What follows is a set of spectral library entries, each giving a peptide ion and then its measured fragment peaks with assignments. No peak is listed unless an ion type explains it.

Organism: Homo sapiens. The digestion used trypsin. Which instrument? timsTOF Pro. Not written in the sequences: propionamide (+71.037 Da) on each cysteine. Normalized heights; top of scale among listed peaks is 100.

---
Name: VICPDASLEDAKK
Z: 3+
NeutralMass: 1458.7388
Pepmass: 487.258
peak_list:
  - {mz: 346.247, height: 36, label: "y(3)"}
  - {mz: 387.208, height: 18, label: "b(3)"}
  - {mz: 444.209, height: 13, label: "int EDAK"}
  - {mz: 458.169, height: 21, label: "int CPDA"}
  - {mz: 461.274, height: 32, label: "y(4)"}
  - {mz: 537.279, height: 46, label: "y(10)++"}
  - {mz: 572.299, height: 17, label: "y(5)-H2O"}
  - {mz: 590.314, height: 100, label: "y(5)"}
  - {mz: 624.299, height: 33, label: "y(11)++"}
  - {mz: 703.400, height: 34, label: "y(6)"}
  - {mz: 790.429, height: 32, label: "y(7)"}
  - {mz: 861.468, height: 58, label: "y(8)"}
  - {mz: 976.493, height: 37, label: "y(9)"}
  - {mz: 1073.552, height: 45, label: "y(10)"}
Assignment confidence: secure, 99%